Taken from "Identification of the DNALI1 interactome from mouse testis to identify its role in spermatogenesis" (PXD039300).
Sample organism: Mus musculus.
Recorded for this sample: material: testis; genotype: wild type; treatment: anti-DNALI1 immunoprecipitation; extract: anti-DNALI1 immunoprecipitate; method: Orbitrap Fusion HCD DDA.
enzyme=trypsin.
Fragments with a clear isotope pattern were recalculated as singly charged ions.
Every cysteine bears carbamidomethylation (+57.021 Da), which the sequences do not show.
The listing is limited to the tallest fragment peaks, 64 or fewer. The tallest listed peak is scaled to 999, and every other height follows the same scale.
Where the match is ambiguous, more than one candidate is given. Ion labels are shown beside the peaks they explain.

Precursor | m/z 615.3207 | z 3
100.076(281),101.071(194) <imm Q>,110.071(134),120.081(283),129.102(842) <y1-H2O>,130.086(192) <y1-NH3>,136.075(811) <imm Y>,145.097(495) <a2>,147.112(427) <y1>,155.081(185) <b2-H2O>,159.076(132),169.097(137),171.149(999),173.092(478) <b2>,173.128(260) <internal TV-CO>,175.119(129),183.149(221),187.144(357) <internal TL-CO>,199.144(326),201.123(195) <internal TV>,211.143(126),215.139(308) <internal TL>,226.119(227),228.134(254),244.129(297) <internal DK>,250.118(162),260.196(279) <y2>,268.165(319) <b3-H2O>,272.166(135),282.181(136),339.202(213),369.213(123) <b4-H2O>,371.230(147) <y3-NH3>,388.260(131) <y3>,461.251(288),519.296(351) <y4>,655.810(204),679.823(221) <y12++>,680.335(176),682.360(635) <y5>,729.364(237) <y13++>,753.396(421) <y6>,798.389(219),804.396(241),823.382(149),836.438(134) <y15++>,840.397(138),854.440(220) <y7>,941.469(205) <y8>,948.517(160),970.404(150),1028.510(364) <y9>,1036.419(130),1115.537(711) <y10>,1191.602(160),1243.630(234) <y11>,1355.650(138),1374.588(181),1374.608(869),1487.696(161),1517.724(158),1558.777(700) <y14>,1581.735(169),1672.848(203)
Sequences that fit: {"ATLTVDKSSSTAYMQLK": "confident"}
Formula: C79H134N20O28S
Monoisotopic mass: 1842.9397 Da
Precursor mass error: +0.3 ppm
Backbone bonds with an ion: 15 of 16
Residues the ladder does not order: A1-T2